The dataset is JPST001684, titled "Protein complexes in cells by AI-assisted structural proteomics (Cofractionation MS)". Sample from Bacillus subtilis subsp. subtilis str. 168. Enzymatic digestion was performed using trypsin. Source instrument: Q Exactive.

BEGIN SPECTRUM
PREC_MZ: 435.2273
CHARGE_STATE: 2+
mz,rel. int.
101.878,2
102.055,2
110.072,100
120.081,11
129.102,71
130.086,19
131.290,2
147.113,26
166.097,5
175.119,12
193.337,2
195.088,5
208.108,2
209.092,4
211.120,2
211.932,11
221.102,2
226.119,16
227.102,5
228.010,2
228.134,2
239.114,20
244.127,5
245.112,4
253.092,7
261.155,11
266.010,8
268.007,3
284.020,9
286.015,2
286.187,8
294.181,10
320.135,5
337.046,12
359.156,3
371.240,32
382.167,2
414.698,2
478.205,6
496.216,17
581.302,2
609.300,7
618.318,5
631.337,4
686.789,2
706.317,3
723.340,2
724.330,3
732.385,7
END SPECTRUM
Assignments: y1 147.113 | y2 261.155 | y5 631.337 | y6 732.385 | b2 239.114 | b3 382.167 | b4 496.216 | b5 609.300 | b6 723.340 | y1-H2O 129.102 | y1-NH3 130.086 | y2-NH3 244.127 | b2-H2O 221.102 | b4-H2O 478.205 | b6-NH3 706.317 | a2 211.120 | a5 581.302 | internal TE(me)-H2O 227.102 | internal NL 228.134 | internal TE(me) 245.112 | internal TE(me)N 359.156 | imm H 110.072
Interpretation: HTE(me)NLNK, 0.90
PTMs: methylation on E3; Formula: C36H60N12O13; Calculated mass: 868.4403 Da; Error: -0.3 ppm; Matched intensity: 63%; Organism: Bacillus subtilis